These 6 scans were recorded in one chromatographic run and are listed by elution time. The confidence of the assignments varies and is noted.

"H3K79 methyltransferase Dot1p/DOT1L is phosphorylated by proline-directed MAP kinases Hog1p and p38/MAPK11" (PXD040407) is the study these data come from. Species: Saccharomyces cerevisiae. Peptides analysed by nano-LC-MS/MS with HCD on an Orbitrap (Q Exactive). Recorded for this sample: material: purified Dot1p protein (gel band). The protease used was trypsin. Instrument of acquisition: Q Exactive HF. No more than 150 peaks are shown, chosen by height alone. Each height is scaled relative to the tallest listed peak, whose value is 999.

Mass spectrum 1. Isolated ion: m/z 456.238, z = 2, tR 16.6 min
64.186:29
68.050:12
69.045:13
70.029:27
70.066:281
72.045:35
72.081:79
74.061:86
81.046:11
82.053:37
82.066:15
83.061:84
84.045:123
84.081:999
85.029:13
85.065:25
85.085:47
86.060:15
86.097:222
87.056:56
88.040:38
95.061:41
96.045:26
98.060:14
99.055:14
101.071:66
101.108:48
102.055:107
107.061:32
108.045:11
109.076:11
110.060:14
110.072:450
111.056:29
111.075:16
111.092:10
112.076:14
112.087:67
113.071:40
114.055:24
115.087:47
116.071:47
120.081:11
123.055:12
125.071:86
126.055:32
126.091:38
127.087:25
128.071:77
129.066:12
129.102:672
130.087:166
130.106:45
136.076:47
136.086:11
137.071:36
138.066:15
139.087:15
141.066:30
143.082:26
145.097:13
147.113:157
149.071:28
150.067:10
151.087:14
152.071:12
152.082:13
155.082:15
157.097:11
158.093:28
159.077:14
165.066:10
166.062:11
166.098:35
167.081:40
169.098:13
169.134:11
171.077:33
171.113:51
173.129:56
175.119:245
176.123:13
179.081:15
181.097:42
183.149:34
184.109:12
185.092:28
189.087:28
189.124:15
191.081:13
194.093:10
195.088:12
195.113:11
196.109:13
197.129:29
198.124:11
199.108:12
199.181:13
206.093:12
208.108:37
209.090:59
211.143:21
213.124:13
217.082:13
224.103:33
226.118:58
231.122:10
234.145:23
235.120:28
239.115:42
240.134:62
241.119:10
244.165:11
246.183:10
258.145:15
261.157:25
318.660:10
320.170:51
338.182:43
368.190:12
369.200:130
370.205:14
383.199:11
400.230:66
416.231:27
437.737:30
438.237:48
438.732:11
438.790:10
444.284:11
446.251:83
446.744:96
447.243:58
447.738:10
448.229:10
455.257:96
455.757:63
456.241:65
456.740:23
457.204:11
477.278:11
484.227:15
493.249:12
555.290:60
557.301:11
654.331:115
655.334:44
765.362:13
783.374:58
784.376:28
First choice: KEGLDGHR
Posterior probability: 0.95
Lower-ranked matches: none found
Peak identities: {"84.045": "imm E-H2O", "84.081": "imm K-NH3", "85.085": "imm K-NH3 M+1", "86.097": "imm L/I", "88.040": "imm D", "101.108": "a1", "102.055": "imm E", "110.072": "imm H", "111.075": "imm H M+1", "112.087": "imm R-NH3", "158.093": "y1-NH3", "175.119": "y1", "176.123": "y1 M+1", "240.134": "b2-H2O", "241.119": "b2-NH3", "258.145": "b2", "369.200": "y3", "370.205": "y3 M+1", "456.241": "precursor++", "456.740": "precursor++ M+1", "484.227": "y4", "654.331": "y6", "655.334": "y6 M+1", "765.362": "y7-H2O", "783.374": "y7", "784.376": "y7 M+1"}

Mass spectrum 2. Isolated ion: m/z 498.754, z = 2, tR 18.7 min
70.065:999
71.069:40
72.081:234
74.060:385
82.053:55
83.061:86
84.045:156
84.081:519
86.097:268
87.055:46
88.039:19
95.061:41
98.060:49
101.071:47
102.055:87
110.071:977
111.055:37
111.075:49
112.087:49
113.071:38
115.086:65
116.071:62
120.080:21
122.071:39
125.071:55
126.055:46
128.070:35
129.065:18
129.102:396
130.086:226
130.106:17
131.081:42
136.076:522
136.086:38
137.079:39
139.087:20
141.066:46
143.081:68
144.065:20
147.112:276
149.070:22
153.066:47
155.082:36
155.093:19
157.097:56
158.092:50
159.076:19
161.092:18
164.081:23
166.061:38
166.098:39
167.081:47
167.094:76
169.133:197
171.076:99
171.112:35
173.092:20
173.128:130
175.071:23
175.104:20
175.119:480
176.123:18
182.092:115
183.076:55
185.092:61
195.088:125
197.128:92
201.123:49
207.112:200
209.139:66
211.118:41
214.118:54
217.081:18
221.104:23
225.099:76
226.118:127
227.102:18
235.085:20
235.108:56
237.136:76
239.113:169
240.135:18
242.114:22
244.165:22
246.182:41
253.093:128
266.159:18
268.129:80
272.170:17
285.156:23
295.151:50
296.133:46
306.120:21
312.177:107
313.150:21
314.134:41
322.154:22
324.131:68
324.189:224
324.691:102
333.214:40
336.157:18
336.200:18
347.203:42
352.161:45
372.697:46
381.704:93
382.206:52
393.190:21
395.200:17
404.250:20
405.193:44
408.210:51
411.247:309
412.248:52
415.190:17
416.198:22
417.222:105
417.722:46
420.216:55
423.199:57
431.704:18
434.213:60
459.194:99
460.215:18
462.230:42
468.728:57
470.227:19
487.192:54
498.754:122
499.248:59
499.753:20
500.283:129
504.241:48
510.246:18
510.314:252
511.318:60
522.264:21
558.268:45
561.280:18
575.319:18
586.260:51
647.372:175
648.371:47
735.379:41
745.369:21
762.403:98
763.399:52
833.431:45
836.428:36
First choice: YADHVVHR
Posterior probability: 0.99
Lower-ranked matches: none found
Peak identities: {"72.081": "imm V", "88.039": "imm D", "110.071": "imm H", "111.075": "imm H M+1", "112.087": "imm R-NH3", "136.076": "imm Y", "137.079": "imm Y M+1", "158.092": "y1-NH3", "175.119": "y1", "176.123": "y1 M+1", "207.112": "a2", "235.108": "b2", "295.151": "y2-NH3", "312.177": "y2", "324.131": "int(ADH)", "324.189": "y5++", "324.691": "y5++ M+1", "336.200": "int(HVV)", "352.161": "int(DHV)", "372.697": "y6-H2O++", "381.704": "y6++", "382.206": "y6++ M+1", "408.210": "y7-H2O++", "411.247": "y3", "412.248": "y3 M+1", "417.222": "y7++", "417.722": "y7++ M+1", "423.199": "int(ADHV)", "459.194": "a4", "487.192": "b4", "498.754": "precursor++", "510.314": "y4", "511.318": "y4 M+1", "558.268": "a5", "586.260": "b5", "647.372": "y5", "648.371": "y5 M+1", "745.369": "y6-NH3", "762.403": "y6", "763.399": "y6 M+1", "833.431": "y7"}

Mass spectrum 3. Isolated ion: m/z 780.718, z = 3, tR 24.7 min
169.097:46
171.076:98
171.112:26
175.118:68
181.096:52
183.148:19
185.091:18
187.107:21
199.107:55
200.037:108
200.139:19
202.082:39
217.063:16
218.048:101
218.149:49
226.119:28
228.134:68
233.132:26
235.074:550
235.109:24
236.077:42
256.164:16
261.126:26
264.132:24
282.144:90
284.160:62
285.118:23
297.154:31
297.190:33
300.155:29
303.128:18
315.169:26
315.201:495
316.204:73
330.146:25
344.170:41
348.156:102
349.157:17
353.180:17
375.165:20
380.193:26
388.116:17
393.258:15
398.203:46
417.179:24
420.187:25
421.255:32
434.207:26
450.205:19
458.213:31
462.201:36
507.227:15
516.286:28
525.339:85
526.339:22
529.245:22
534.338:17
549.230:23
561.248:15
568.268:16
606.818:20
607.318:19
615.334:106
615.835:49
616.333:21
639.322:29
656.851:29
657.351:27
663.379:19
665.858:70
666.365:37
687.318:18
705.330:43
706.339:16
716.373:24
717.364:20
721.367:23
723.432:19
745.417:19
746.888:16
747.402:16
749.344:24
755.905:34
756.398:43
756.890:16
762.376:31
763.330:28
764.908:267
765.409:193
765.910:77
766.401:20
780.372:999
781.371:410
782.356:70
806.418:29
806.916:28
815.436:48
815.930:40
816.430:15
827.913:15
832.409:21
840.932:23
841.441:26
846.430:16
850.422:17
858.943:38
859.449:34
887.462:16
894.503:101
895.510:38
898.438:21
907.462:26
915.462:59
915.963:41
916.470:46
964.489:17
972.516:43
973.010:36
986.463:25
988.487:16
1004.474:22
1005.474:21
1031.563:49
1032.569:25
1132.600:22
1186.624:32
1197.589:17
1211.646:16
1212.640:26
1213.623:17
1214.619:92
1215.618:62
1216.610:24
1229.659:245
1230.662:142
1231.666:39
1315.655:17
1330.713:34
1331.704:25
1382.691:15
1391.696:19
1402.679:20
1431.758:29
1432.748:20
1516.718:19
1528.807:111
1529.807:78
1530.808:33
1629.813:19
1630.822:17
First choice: no confident match

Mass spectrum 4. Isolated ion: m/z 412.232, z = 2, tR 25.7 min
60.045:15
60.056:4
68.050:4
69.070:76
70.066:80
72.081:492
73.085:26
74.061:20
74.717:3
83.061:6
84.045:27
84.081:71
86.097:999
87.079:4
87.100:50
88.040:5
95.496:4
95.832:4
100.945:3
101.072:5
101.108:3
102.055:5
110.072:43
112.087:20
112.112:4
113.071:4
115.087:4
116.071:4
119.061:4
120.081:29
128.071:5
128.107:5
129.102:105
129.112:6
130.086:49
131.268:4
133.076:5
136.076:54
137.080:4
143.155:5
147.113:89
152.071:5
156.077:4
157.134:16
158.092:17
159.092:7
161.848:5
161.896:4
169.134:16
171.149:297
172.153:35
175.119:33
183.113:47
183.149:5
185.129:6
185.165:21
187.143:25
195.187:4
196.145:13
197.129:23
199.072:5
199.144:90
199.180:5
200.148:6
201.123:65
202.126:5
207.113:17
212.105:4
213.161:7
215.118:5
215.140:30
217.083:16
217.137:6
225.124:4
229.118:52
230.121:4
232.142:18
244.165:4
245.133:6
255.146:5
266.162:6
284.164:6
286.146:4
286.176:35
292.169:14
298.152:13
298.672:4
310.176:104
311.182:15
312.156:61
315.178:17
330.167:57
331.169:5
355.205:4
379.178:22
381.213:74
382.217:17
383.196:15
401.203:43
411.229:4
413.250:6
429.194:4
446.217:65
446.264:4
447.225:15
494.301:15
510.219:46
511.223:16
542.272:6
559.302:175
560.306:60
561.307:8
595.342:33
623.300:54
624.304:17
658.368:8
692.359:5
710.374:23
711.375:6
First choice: IDTLAYK
Posterior probability: 0.99
Lower-ranked matches: none found
Peak identities: {"74.061": "imm T", "84.081": "imm K-NH3", "86.097": "imm L/I", "87.100": "imm L/I M+1", "88.040": "imm D", "101.108": "imm K", "129.102": "y1-H2O", "130.086": "y1-NH3", "136.076": "imm Y", "137.080": "imm Y M+1", "147.113": "y1", "157.134": "int(LA-CO)", "185.129": "int(LA)", "187.143": "int(TL-CO)", "197.129": "int(TL-H2O)", "199.072": "int(DT-H2O)", "201.123": "a2", "202.126": "a2 M+1", "215.140": "int(TL)", "217.083": "int(DT)", "229.118": "b2", "230.121": "b2 M+1", "286.176": "int(TLA)", "310.176": "y2", "311.182": "y2 M+1", "312.156": "b3-H2O", "330.167": "b3", "331.169": "b3 M+1", "381.213": "y3", "382.217": "y3 M+1", "401.203": "int(DTLA)", "494.301": "y4", "595.342": "y5", "692.359": "y6-H2O", "710.374": "y6", "711.375": "y6 M+1"}

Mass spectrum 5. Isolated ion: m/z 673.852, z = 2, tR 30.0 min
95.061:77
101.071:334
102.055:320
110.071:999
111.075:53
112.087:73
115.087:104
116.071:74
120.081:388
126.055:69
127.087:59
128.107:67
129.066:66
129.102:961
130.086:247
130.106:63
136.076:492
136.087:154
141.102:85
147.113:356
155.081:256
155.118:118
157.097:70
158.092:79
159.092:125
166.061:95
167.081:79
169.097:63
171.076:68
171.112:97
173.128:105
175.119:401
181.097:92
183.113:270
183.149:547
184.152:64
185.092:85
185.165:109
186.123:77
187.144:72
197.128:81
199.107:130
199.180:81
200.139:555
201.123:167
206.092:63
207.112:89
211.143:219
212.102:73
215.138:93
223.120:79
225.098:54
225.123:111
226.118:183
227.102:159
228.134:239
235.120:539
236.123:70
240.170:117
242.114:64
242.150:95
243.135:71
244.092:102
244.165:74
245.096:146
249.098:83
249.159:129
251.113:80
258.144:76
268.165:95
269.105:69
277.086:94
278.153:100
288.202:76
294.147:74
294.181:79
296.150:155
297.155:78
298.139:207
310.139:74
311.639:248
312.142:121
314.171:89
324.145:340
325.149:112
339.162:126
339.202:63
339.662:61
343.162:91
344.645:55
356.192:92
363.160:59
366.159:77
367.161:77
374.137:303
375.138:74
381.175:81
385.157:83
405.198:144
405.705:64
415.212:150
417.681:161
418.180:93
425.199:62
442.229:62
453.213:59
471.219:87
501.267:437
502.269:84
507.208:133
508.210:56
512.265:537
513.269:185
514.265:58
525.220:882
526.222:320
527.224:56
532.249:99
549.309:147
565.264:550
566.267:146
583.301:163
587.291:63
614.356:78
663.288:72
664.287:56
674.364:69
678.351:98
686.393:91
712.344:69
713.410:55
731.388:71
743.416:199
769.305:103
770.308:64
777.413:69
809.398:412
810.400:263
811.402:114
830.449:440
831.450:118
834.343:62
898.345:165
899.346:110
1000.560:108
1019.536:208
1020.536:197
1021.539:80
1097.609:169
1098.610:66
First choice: NLQDVVIPSSM[+15.9949]K
Posterior probability: 0.90
Lower-ranked matches: none found
Peak identities: {"101.071": "imm Q", "129.102": "y1-H2O", "130.086": "y1-NH3", "130.106": "y1-H2O M+1", "147.113": "y1", "200.139": "a2", "228.134": "b2", "294.147": "y2", "339.162": "b3-NH3", "356.192": "b3", "453.213": "b4-H2O", "471.219": "b4", "501.267": "y5-CH4SO", "502.269": "y5-CH4SO M+1", "565.264": "y5", "566.267": "y5 M+1", "678.351": "y6", "777.413": "y7"}
Likely interfering peptide: HWSNPM[+15.9949]EVPLPEAPHMK/3 at m/z 672.65, with y2 278.153, b2 324.145, y3 415.212, y4 512.265, b4 525.220, y5 583.301, y6 712.344, b6 769.305, y7 809.398, b7 898.345, y9 1019.536

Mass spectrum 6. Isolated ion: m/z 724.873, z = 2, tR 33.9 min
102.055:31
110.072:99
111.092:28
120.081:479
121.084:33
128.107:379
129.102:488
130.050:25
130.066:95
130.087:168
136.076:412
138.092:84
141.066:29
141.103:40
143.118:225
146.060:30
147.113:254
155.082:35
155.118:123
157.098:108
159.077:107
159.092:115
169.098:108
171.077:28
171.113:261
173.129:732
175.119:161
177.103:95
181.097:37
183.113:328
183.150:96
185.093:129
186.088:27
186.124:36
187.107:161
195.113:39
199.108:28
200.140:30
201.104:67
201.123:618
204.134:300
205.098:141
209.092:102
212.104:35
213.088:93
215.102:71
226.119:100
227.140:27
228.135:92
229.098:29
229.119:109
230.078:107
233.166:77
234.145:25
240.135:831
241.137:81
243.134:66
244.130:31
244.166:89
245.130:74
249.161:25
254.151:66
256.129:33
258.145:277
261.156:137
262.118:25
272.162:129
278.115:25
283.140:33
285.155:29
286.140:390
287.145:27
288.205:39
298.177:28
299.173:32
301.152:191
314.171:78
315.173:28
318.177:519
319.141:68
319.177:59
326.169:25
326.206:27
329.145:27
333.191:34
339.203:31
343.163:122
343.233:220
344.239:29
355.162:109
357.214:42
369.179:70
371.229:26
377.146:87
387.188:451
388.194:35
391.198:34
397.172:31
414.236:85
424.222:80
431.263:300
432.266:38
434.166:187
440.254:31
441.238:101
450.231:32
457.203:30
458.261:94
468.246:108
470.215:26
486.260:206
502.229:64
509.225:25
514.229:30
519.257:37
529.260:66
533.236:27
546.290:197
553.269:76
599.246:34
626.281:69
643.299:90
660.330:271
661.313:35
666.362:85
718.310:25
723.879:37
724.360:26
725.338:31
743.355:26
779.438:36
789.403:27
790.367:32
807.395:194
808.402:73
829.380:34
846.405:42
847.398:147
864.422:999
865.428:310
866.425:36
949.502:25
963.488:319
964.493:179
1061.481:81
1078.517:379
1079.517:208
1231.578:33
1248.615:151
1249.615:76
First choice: VTGLDVGFNDLNGK
Posterior probability: 0.99
Lower-ranked matches: none found
Peak identities: {"120.081": "imm F", "121.084": "imm F M+1", "129.102": "y1-H2O", "130.087": "y1-NH3", "141.066": "int(TG-H2O)", "143.118": "int(GL-CO)", "147.113": "y1", "157.098": "int(VG)", "159.077": "int(TG)", "171.113": "int(GL)", "173.129": "a2", "177.103": "int(GF-CO)", "183.113": "b2-H2O", "186.124": "y2-H2O", "187.107": "y2-NH3", "200.140": "int(LN-CO)", "201.123": "b2", "204.134": "y2", "205.098": "int(GF)", "215.102": "int(DV)", "228.135": "int(LN)", "229.119": "int(LD)", "230.078": "int(ND)", "240.135": "b3-H2O", "241.137": "b3-H2O M+1", "254.151": "int(TGL-H2O)", "258.145": "b3", "262.118": "int(FN)", "272.162": "int(TGL)", "285.155": "int(LNG)", "286.140": "int(GLD)", "287.145": "int(GLD) M+1", "301.152": "y3-NH3", "318.177": "y3", "319.141": "int(GFN)", "319.177": "y3 M+1", "343.163": "int(NDL)", "343.233": "a4", "344.239": "a4 M+1", "371.229": "b4", "377.146": "int(FND)", "387.188": "int(TGLD)", "388.194": "int(TGLD) M+1", "414.236": "y4-NH3", "431.263": "y4", "432.266": "y4 M+1", "434.166": "int(GFND)", "457.203": "int(NDLN)", "458.261": "a5", "468.246": "b5-H2O", "486.260": "b5", "529.260": "y5-NH3", "546.290": "y5", "643.299": "y6-NH3", "660.330": "y6", "790.367": "y7-NH3", "807.395": "y7", "808.402": "y7 M+1", "846.405": "y8-H2O", "847.398": "y8-NH3", "864.422": "y8", "865.428": "y8 M+1", "866.425": "y8 M+2", "963.488": "y9", "964.493": "y9 M+1", "1061.481": "y10-NH3", "1078.517": "y10", "1079.517": "y10 M+1", "1248.615": "y12", "1249.615": "y12 M+1"}